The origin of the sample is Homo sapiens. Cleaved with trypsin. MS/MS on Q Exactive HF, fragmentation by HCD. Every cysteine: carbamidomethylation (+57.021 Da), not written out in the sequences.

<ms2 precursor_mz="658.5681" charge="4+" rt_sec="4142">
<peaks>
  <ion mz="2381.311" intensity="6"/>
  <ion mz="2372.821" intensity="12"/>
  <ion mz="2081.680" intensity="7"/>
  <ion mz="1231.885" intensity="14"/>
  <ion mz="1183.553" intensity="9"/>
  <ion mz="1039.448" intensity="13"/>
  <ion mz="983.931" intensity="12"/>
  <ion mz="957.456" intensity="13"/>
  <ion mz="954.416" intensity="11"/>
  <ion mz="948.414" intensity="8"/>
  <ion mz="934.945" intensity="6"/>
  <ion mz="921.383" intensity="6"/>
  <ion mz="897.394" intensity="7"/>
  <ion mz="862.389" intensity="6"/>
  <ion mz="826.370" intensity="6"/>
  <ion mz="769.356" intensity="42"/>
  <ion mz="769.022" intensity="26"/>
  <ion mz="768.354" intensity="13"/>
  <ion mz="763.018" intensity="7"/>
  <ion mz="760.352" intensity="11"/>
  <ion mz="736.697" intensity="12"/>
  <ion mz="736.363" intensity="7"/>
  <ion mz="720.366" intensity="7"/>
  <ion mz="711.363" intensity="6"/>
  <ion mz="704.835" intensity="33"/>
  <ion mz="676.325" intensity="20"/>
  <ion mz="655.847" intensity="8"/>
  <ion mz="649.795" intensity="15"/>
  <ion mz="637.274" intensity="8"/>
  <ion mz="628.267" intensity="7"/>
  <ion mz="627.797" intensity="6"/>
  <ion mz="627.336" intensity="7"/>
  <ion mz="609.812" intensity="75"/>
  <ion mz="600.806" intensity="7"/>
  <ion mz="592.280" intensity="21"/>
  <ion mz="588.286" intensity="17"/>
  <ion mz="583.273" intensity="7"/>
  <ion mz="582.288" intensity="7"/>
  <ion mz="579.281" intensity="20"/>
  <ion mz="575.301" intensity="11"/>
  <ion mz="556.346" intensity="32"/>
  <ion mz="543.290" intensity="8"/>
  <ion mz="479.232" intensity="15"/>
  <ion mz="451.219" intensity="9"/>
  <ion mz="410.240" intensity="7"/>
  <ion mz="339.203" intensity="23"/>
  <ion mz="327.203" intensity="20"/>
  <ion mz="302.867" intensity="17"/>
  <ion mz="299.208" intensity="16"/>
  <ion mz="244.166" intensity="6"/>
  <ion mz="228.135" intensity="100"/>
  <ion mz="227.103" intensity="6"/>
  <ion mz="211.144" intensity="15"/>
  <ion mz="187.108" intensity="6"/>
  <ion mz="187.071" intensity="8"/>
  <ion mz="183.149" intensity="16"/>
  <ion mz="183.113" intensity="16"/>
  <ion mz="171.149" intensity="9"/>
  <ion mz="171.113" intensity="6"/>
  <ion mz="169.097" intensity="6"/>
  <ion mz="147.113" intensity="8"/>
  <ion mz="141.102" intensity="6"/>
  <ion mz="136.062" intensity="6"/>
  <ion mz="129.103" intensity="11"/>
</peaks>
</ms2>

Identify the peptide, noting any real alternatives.
GAVVPLQAGDGEEGPAPEPHS(+79.97)PPSKK - near certain, 98%

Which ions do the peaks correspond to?
129.103: y1-H2O
141.102: int PA-CO
147.113: y1
169.097: int PA
171.113: int AV
183.149: int PL-CO
187.071: int GE
211.144: int PL
227.103: int PE
228.135: b3
299.208: a4
327.203: b4
339.203: int PLQ
410.240: int PLQA
451.219: y12^3
479.232: y8^2
543.290: y10-H3PO4^2
556.346: y5
582.288: int PLQAGD
583.273: y10-H2O^2
592.280: y10^2
627.336: y12-H3PO4^2
627.797: y11^2
655.847: y13-H3PO4^2
676.325: y12^2
704.835: y13^2
720.366: y14-H3PO4^2
760.352: y14-H2O^2
769.022: y22^3
769.356: y14^2
862.389: y16^2
934.945: y19-H3PO4^2
948.414: y18^2
957.456: y8
983.931: y19^2
1039.448: y20-NH3^2
1183.553: y10

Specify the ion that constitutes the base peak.
Identity of m/z 228.135: b3 - the first 3 residues (GAV), charge 1+.